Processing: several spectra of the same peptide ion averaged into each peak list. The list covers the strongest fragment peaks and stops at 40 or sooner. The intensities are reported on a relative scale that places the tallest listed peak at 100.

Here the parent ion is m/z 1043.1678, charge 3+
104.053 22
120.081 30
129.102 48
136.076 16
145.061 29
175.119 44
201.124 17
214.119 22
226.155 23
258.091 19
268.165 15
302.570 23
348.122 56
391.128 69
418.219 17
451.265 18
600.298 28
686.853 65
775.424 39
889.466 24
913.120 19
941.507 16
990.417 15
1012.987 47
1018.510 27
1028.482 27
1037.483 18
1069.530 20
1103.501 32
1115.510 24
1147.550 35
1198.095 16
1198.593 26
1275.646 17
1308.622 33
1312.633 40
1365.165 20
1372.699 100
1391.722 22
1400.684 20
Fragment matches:
* 175.119 = y(1)
* 1028.482 = y(8)
* 1115.510 = y(9)
* 1037.483 = p-NH3+++
* 451.265 = y(3)
* 136.076 = imm(Y)
* 268.165 = b(3)-H2O
Peptide matches: {"AITVLDLN(deam)QLVLC(cam)QN(deam)EDASGQNYDYLR": "60%", "anything else": "40%"}

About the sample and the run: Sampled organism(s): Escherichia coli. Fragmentation = HCD.